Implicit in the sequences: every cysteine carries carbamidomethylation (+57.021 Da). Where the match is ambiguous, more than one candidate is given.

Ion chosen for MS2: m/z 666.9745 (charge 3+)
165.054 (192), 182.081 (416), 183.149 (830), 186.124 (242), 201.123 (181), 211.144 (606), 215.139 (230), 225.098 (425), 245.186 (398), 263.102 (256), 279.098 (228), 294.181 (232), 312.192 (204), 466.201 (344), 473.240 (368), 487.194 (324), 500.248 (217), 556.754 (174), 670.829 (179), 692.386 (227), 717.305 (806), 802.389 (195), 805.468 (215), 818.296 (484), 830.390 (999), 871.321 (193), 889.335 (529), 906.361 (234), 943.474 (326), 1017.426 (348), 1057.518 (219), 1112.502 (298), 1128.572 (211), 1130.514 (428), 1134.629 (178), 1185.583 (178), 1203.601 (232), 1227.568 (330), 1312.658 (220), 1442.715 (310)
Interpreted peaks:
- 889.335: b8
- 818.296: b7
- 1130.514: b10
- 225.098: b2
- 182.081: y1
- 473.240: internal-PIFD
- 1017.426: b9
- 1227.568: b11
- 487.194: b4
- 1112.502: b10-H2O
- 279.098: y2-NH3
- 871.321: b8-H2O
- 670.829: b12++
- 556.754: b10-H2O++
Best candidate: HSFDSEDAKLPIFDTNY (0.99)
Modified residues: none
Elemental formula: C90H127N21O31
Precursor error: +0.5 ppm
Matched intensity: 36%
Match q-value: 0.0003

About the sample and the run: Sample species: Caenorhabditis elegans. Experimental condition: strain: syp-4::ha(ie29); gfp::cosa-1(meIs8); genotype: HA-tagged SYP-4, GFP-tagged COSA-1; material: meiotic nuclei from germline; time: young adult (48 hours after L1); medium: peptone-enriched nematode growth medium with E. coli OP50; treatment: bait: anti-HA antibody (SYP-4::HA); extract: anti-HA immunoprecipitation, in-gel digestion. Proteolytic enzyme: chymotrypsin.